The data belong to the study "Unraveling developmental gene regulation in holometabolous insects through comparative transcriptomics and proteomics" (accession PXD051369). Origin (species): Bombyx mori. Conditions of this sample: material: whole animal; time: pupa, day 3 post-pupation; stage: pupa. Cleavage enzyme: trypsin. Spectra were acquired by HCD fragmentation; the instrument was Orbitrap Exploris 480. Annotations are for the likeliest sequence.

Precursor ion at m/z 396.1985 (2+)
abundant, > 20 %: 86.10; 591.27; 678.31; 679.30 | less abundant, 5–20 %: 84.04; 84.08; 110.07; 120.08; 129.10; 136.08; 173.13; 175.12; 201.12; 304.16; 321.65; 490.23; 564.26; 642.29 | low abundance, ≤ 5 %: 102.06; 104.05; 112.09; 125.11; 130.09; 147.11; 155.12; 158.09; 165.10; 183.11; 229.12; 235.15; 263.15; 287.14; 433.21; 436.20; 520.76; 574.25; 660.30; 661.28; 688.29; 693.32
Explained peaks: 175.12 is y1 +R; 304.16 is y2 +E; 433.21 is y3 +E; 490.23 is y4 +G; 591.27 is y5 +T; 678.31 is y6 +S; 201.12 is b2 +LS; 158.09 is y1-NH3; 287.14 is y2-NH3; 574.25 is y5-NH3; 660.30 is y6-H2O; 661.28 is y6-NH3; 183.11 is b2-H2O; 173.13 is a2; 84.04 is imm E-H2O; 86.10 is imm L/I; 102.06 is imm E; 112.09 is imm R-NH3
Top candidate: LSTGEER 99%
PTMs: none | Calculated monoisotopic mass: 790.3821 Da | Precursor error: +0.4 ppm | Intensity explained: 68% | Cleavages seen: 6 of 6 | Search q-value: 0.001 | Protein match: Fumarylacetoacetase (693082, Q2F699) | Position in protein: 377-383 | Protein's organism: Bombyx mori | Precursor neutral mass: 790.382 Da